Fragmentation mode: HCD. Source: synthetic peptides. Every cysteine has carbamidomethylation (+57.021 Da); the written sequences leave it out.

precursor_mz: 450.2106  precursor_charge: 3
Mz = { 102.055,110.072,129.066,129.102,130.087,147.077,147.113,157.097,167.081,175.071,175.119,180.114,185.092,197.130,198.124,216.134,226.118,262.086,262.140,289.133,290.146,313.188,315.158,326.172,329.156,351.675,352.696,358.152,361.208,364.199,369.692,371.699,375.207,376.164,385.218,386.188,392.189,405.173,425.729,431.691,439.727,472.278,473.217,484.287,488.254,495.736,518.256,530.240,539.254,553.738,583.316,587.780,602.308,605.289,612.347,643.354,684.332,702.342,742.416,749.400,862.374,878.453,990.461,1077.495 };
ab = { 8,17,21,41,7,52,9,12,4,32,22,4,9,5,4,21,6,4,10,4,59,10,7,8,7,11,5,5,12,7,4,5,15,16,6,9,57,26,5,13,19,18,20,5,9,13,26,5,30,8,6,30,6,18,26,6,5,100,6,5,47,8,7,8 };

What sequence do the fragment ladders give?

A precursor at m/z 450.2106 with charge 3+ means a neutral mass of 1347.610 Da.

y series, read from the C-terminus, beginning at water plus a proton (19.018):
y1 175.119: +156.101 = R
y2 290.146: +115.027 = D
y3 405.173: +115.027 = D
y4 518.256: +113.083 = L/I
y5 605.289: +87.033 = S
y6 702.342: +97.053 = P
y7 862.374: +160.032 = C(+57.02)
y8 990.461: +128.087 = K
y9 1077.495: +87.034 = S
From the last y ion to the intact peptide (MH+): 271.12 = a mass that would fit D + R

What the steps support is (271.12 Da)SKCPSLDDR; they leave the rest open. L stands for leucine or isoleucine, which have the same mass.

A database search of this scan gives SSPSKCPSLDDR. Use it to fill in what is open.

The gap of 271.12 is SSP, calculated 271.117.
The whole peptide comes to 1347.609 Da, against 1347.610 measured.

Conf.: 99%
Annotation:
a_2	147.077
internal-SP-CO	157.097
internal-SP-H2O	167.081
b_2	175.071
y_1	175.119
internal-SP	185.092
internal-SK-H2O	198.124
internal-SK	216.134
internal-KC	289.133
y_2	290.146
internal-PSK	313.188
y_6++	351.675
internal-SKC-H2O	358.152
internal-SKC	376.164
internal-KCP	386.188
y_10+++	392.189
y_3	405.173
y_7++	431.691
internal-PSKC	473.217
y_8++	495.736
y_4	518.256
b_10++	530.240
y_9++	539.254
y_10++	587.780
y_5	605.289
y_6-H2O	684.332
y_6	702.342
y_7	862.374
y_8	990.461
y_9	1077.495